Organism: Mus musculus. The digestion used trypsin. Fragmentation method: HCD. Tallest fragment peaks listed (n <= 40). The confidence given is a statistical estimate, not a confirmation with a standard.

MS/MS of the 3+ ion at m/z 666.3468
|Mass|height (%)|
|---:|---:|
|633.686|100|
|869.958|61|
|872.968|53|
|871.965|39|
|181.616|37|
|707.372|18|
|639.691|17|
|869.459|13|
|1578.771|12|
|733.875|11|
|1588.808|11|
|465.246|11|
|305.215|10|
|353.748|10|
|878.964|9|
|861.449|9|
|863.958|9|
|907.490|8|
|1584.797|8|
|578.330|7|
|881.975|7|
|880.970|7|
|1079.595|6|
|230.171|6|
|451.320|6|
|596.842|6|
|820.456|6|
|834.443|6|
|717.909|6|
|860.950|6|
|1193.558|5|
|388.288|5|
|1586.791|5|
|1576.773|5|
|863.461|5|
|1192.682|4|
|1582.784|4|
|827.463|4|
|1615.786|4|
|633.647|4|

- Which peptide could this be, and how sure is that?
    [TMTpro]-C[Carbamidomethyl]IELSC[Carbamidomethyl]GS[Phospho]VRK[TMTpro] (98%)

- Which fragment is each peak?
  633.686 [p-H3PO4(3+)] | 707.372 [b3] | 465.246 [b1] | 305.215 [cleaved tag] | 353.748 [y3(2+)] | 907.490 [b5] | 578.330 [b2] | 1079.595 [y7-H3PO4] | 451.320 [y1] | 596.842 [y8-H3PO4(2+)] | 820.456 [b4] | 717.909 [y10-H3PO4(2+)] | 1193.558 [b8-H3PO4] | 1192.682 [y8-H3PO4]

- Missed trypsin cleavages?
  1 found, after R10.

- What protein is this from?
  Sodium/potassium-transporting ATPase subunit alpha-2 (Atp1a2, Q6PIE5), residues 457 to 467.

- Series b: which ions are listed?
  b1, b2, b3, b4 and b5.